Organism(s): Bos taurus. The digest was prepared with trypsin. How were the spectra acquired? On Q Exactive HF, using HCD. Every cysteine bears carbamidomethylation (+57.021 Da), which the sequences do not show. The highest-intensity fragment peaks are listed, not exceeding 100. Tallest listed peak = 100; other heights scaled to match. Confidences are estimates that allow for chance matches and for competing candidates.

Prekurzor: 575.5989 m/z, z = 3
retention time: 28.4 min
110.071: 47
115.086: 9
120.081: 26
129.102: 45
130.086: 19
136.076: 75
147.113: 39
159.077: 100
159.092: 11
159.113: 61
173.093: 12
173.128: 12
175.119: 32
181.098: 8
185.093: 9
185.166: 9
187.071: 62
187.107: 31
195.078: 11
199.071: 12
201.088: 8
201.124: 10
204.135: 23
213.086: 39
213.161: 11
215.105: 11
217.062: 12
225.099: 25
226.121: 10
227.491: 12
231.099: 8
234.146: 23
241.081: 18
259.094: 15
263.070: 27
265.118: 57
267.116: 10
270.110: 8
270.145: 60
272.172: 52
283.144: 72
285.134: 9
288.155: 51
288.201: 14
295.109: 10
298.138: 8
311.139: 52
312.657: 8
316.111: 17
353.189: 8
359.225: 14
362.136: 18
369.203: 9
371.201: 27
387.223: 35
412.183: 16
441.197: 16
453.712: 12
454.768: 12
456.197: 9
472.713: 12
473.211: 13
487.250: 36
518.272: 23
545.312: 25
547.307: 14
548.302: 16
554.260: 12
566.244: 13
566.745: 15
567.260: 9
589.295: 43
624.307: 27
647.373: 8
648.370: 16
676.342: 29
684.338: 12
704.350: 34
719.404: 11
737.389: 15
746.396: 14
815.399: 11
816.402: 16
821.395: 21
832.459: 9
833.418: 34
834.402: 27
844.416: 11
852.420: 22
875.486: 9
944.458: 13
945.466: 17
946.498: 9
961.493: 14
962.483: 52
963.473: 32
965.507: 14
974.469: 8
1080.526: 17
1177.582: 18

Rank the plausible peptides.
M[Oxidation]DVDAPDIDIHGPEGK
Match probability: 99%

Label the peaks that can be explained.
110.071 -> H immonium; 129.102 -> y1-H2O; 130.086 -> y1-NH3; 147.113 -> y1; 187.107 -> y2-NH3; 199.071 -> b2-CH4SO; 204.135 -> y2; 263.070 -> b2; 298.138 -> b3-CH4SO; 312.657 -> y6(2+); 362.136 -> b3; 369.203 -> y7(2+); 487.250 -> y5; 554.260 -> precursor-CH4SO(3+); 589.295 -> y11(2+); 624.307 -> y6; 737.389 -> y7; 834.402 -> y8-H2O; 852.420 -> y8; 965.507 -> y9; 1080.526 -> y10; 1177.582 -> y11
Probable co-eluting peptide: DAEEWFHSK (2+, m/z 574.75): 187.071 -> b2; 234.146 -> y2; 316.111 -> b3; 371.201 -> y3; 518.272 -> y4; 704.350 -> y5